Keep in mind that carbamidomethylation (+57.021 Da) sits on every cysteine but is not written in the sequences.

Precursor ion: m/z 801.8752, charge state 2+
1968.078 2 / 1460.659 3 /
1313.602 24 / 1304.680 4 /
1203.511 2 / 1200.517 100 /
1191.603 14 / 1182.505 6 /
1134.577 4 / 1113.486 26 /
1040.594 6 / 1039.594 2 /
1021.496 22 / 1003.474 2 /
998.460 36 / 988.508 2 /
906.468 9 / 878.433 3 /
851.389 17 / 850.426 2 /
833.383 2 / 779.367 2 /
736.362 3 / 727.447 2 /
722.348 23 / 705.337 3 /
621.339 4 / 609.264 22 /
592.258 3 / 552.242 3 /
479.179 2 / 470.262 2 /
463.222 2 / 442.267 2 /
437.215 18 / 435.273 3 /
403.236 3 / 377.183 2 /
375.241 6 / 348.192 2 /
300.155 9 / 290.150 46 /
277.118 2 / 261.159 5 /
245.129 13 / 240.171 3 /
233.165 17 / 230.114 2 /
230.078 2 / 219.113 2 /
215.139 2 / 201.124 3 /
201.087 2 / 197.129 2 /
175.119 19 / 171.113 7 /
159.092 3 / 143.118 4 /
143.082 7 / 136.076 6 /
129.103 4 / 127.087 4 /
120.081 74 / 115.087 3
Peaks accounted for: 175.119 (y1) | 437.215 (y3) | 552.242 (y4) | 609.264 (y5) | 722.348 (y6) | 851.389 (y7) | 998.460 (y8) | 1113.486 (y9) | 1200.517 (y10) | 1460.659 (y12) | 143.082 (b2) | 290.150 (b3) | 403.236 (b4) | 1313.602 (b12) | 833.383 (y7-H2O) | 1182.505 (y10-H2O) | 115.087 (a2) | 375.241 (a4) | 143.118 (internal LG-CO) | 171.113 (internal LG) | 201.124 (internal IS) | 219.113 (internal AF) | 233.165 (internal FI-CO) | 261.159 (internal FI) | 277.118 (internal FE) | 300.155 (internal ELG) | 348.192 (internal FIS) | 463.222 (internal FISD) | 479.179 (internal SDFE) | 120.081 (imm F)
Match: AAFISDFELGDFDR, probability 0.99
Mods: none
Calculated mass: 1601.7362 Da
Precursor mass error: -0.2 ppm
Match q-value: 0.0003
Observed mass: 1601.736 Da

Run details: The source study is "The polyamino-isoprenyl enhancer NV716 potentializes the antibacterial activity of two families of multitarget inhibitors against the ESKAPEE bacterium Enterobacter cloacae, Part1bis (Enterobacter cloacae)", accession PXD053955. Material from Enterobacter cloacae was analysed. Recorded for this sample: strain: ATCC 23355; material: cell lysate; extract: streptavidin enrichment of click-labelled proteins. Protease for the digest: trypsin. Data acquired on Q Exactive Plus. Where isotope peaks gave a fragment's charge, it was converted to its singly charged m/z.